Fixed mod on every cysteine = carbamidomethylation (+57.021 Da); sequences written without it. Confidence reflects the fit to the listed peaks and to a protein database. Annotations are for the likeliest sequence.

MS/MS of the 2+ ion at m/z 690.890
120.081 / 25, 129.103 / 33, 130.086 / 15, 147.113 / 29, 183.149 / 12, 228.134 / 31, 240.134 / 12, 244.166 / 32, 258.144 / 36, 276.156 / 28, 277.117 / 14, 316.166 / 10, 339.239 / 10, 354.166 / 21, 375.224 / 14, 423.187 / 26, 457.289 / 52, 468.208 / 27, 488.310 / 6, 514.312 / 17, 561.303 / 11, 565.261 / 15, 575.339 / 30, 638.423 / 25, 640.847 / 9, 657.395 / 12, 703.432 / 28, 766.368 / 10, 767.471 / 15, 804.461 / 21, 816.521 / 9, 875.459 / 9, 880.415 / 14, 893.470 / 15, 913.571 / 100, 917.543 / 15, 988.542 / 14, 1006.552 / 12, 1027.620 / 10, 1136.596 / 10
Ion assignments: 129.103 y1-18 | 130.086 y1-17 | 147.113 y1 | 228.134 internal-LN | 258.144 y2-18 | 276.156 y2 | 339.239 internal-PLK | 354.166 b3 | 375.224 y3 | 457.289 y8^2+ | 468.208 b4 | 488.310 y4 | 514.312 y9^2+ | 565.261 b5 | 575.339 y5 | 638.423 internal-PLKSIV | 703.432 y6 | 816.521 y7 | 875.459 b8-18 | 893.470 b8 | 913.571 y8 | 988.542 b9-18 | 1006.552 b9 | 1027.620 y9
Candidates, best first:
1. [Gln->pyro-Glu]-QELNPLKSIVEK	almost certain, 99%
PTMs: cyclisation to pyroglutamate on the N-terminus
Molecular formula: C62H105N15O20
Theoretical neutral mass: 1379.7660 Da
Matched intensity: 70%
Cleavages seen: 9 of 11
Protein's organism: Homo sapiens
Precursor neutral mass: 1379.765 Da
Order taken from the database: Q1-L3

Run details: This one is from Homo sapiens. Proteins were proteolysed with trypsin. Ion dissociation was performed by HCD.